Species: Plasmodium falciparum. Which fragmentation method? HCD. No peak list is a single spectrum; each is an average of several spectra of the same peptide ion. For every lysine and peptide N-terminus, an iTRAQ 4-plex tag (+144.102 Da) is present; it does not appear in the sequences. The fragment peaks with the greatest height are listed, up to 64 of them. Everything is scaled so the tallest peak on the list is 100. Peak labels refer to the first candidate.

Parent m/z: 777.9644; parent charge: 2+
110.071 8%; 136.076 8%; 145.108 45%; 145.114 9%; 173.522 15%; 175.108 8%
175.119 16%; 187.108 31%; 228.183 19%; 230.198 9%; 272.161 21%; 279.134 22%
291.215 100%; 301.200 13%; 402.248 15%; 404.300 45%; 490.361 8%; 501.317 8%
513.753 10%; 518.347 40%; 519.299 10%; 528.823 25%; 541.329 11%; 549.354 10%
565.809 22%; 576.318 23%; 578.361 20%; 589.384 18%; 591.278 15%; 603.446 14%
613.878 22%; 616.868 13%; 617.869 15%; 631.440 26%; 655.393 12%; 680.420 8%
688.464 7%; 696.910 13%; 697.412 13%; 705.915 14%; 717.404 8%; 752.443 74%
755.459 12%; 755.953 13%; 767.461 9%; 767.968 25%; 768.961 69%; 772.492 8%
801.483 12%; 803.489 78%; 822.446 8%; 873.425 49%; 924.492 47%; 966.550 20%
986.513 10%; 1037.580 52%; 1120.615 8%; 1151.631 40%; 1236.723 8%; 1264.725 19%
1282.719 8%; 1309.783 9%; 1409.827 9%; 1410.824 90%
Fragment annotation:
291.215 → y1
404.300 → y2
589.384 → y4
752.443 → y5
924.492 → y7
1309.783 → y9
655.393 → y9++
631.440 → b3
688.464 → b4
803.489 → b5
402.248 → b5++
966.550 → b6
1037.580 → b7
519.299 → b7++
1151.631 → b8
576.318 → b8++
1264.725 → b9
490.361 → a2
603.446 → a3
1236.723 → a9
768.961 → precursor-H2O++
136.076 → Imm-Y
145.108 → intact tag
Best match: TKLGDYANLK 99%
PTMs: only the fixed ones
Elemental formula: C62[13C]9H119N16[15N]3O19
Intensity explained: 52%
Backbone bonds with an ion: 8 of 9
Residues the ladder does not order: K2-L3